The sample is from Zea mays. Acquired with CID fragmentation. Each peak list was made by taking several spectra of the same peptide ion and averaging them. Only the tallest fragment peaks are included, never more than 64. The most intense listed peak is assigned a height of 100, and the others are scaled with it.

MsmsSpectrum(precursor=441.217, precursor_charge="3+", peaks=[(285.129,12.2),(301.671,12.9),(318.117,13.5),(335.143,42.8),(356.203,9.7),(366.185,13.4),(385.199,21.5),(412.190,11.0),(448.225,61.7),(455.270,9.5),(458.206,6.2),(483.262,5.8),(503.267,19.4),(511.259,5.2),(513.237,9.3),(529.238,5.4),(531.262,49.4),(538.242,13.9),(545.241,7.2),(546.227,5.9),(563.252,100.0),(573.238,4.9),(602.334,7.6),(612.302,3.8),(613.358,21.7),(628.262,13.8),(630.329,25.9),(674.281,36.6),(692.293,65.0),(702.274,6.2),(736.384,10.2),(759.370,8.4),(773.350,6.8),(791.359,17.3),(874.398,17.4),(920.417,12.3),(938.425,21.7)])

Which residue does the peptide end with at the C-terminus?
R = arginine.

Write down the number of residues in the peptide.
10 residues.

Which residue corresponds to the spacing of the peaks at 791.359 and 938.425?
Measured gap 147.066 versus residue mass 147.068: a match to phenylalanine (F).

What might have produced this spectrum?
1. FVHFVEDLC[Carbamidomethyl]R, probability 0.99

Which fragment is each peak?
internal HF 285.129
y2-NH3 318.117
y2 335.143
a3 356.203
b3-H2O 366.185
y3 448.225
internal VHFV 483.262
a4 503.267
internal HFVE 513.237
y8-H2O²⁺ 529.238
b4 531.262
y8²⁺ 538.242
y4-H2O 545.241
y4-NH3 546.227
y4 563.252
a5 602.334
b5 630.329
y5-H2O 674.281
y5 692.293
b6 759.370
y6-H2O 773.350
y6 791.359
b7 874.398
y7-H2O 920.417
y7 938.425

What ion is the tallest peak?
Peak at m/z 563.252, assigned y4: the last 4 residues (DLCR), charge 1+.

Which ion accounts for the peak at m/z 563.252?
Ion: y4. m/z: 563.252. Corresponds to the last 4 residues (DLCR), charge 1+.

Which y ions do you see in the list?
y2, y3, y4, y5, y6, y7 and y8.